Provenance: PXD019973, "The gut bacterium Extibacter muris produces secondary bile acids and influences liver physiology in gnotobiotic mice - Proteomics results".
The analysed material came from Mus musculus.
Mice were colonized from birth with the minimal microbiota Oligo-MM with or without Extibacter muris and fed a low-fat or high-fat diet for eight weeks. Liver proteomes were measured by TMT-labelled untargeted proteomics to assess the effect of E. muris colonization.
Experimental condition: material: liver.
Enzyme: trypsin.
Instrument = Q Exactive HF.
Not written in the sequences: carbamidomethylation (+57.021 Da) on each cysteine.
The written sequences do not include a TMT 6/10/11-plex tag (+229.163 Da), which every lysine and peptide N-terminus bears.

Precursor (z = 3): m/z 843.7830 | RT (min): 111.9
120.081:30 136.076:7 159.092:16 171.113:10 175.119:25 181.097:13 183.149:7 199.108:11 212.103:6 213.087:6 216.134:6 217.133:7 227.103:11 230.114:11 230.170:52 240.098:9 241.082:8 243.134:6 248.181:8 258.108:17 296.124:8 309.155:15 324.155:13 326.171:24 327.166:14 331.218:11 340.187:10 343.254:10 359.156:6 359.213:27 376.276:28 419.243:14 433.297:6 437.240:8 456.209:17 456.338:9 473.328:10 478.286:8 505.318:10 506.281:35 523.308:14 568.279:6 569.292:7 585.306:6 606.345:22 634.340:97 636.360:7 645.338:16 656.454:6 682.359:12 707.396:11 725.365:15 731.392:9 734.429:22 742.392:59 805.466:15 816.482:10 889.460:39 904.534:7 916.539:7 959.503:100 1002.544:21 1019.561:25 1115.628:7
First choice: EFQPLDPTQELIFPPELMR
Certainty: 99%
Elemental formula: C114[13C]4H182N25[15N]O33S | Monoisotopic mass: 2528.3188 Da | Mass error: +3.3 ppm | Explained intensity: 74% | Backbone bonds with an ion: 12 of 18 | From protein: Aldehyde oxidase 3 (Aox3, G3X982) | Location: 206-224 | Neutral mass: 2528.327 Da | Stretches of unproven order: L5-D6, P7-E10, P15-E16, L17-M18
Labelled peaks: 120.081 (immonium F); 171.113 (int(PT-CO)); 175.119 (y1); 181.097 (int(PT-H2O)); 199.108 (int(PT)); 212.103 (int(TQ-H2O)); 213.087 (int(DP)); 227.103 (int(PE)); 230.114 (int(TQ)); 230.170 (intact tag); 240.098 (int(QE-H2O)); 243.134 (int(EL)); 258.108 (int(QE)); 309.155 (int(PTQ-H2O)); 324.155 (int(PPE)); 326.171 (int(PLD)); 327.166 (int(PTQ)); 331.218 (a1); 340.187 (int(PEL)); 359.156 (int(TQE)); 359.213 (b1); 419.243 (y3); 437.240 (int(PPEL)); 456.209 (int(PTQE)); 478.286 (a2); 506.281 (b2); 568.279 (int(PPELM)); 569.292 (int(PTQEL)); 606.345 (a3); 634.340 (b3); 645.338 (y5); 725.365 (y6-NH3); 731.392 (b4); 742.392 (y6); 889.460 (y7); 959.503 (b6); 1002.544 (y8); 1115.628 (y9)